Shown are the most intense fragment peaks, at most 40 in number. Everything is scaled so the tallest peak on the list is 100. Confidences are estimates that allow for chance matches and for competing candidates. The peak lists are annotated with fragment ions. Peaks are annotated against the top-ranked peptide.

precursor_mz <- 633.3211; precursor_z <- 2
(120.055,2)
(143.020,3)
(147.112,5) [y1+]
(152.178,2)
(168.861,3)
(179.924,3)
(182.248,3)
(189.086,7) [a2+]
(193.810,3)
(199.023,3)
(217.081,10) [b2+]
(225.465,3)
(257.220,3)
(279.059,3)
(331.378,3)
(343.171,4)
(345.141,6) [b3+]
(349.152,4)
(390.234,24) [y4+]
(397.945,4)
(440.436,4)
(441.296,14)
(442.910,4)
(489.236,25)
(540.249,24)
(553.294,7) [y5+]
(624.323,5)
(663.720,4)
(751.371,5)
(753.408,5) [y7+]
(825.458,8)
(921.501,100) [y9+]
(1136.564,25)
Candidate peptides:
* TDQPASLYAATK | very strong
Calculated monoisotopic mass: 1264.6299 Da | Precursor error: -1.8 ppm | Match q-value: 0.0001

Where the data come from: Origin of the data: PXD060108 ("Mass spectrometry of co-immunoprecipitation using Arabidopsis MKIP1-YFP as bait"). Organism of origin: Arabidopsis thaliana. Soluble leaf proteins immunoprecipitated with anti-YFP µMACS beads; TCA precipitation, microwave trypsin digestion, optional Phoenix cleanup; nanoAcquity C18 90-min gradient, Q Exactive DDA top12 HCD; MaxQuant. The peptides result from digestion with trypsin. The instrument was Q Exactive. Peaks come from MaxQuant's processed lists, in which most multiply charged fragments are given as 1+.